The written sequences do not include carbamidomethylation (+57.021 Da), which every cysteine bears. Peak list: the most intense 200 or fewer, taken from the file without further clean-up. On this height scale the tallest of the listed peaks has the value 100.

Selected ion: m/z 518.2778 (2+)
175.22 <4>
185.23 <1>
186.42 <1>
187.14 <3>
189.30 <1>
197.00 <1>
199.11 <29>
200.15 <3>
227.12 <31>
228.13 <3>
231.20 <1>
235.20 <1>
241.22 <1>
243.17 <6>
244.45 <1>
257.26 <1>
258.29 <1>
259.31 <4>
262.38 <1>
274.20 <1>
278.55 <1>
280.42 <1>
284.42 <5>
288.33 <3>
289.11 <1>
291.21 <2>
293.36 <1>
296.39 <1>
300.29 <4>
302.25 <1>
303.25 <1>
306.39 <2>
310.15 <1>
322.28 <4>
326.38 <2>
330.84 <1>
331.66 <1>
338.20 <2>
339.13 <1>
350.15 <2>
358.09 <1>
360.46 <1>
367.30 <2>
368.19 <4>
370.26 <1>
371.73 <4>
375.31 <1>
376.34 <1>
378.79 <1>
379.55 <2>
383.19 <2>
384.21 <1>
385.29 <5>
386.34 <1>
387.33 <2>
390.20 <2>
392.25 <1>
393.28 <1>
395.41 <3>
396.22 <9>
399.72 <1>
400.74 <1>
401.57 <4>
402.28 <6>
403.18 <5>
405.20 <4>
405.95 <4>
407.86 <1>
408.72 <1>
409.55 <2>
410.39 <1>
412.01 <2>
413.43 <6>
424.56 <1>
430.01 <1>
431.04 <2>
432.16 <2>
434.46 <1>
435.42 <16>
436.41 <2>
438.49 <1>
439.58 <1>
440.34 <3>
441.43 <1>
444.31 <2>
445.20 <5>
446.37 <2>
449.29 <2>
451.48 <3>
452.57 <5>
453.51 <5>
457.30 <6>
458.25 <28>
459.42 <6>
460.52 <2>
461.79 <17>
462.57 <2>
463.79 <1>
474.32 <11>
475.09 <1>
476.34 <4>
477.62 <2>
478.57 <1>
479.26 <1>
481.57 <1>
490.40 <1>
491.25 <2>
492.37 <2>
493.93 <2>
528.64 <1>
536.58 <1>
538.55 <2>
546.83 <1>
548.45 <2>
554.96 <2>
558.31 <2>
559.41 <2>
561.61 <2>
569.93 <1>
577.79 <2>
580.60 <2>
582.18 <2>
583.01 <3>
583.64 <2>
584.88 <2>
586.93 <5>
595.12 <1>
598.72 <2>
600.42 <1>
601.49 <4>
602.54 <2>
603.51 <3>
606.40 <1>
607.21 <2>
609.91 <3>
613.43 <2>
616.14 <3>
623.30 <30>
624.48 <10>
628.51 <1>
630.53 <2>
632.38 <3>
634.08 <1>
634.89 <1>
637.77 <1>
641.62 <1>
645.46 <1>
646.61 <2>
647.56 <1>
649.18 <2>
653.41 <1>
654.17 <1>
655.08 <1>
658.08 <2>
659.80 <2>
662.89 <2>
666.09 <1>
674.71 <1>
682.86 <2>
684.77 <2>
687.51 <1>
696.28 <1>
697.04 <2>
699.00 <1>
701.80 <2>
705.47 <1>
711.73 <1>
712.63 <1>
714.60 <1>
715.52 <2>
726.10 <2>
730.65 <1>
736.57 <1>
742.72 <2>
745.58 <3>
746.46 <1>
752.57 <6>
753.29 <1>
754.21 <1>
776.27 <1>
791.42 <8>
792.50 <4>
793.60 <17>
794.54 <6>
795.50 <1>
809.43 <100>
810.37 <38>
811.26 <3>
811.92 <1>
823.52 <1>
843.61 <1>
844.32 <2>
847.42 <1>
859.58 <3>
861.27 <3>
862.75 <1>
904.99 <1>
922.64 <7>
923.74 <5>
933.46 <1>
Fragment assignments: 175.22 is y1 | 322.28 is y2 | 435.42 is y3 | 623.30 is y5 | 752.57 is y6 | 809.43 is y7 | 922.64 is y8 | 461.79 is y8++ | 227.12 is b2 | 284.42 is b3 | 413.43 is b4 | 601.49 is b6 | 791.42 is y7-H2O | 395.41 is b4-H2O | 199.11 is a2 | 436.41 is y3 13C | 602.54 is b6 13C | 624.48 is y5 13C | 810.37 is y7 13C | 923.74 is y8 13C
Peptide: ILGETSLM[+15.9949]R
Est. probability: 99%
Alternatives: none close
PTMs: oxidation on M8
Monoisotopic mass: 1034.5430 Da
Intensity explained: 45%
Bonds covered: 7 of 8
Observed mass: 1034.541 Da
Residues the ladder does not order: T5-S6

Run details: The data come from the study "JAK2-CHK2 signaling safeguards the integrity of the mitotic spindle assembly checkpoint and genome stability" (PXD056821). Sampled organism(s): Homo sapiens. Sample details: strain: HEK293T; material: anti-myc immunoprecipitate from cell lysate; treatment: nocodazole; medium: DMEM with 10% fetal bovine serum; extract: anti-myc immunoprecipitation. Instrument = LTQ Orbitrap Elite. Low-resolution MS/MS; allow 0.5 m/z on fragment masses.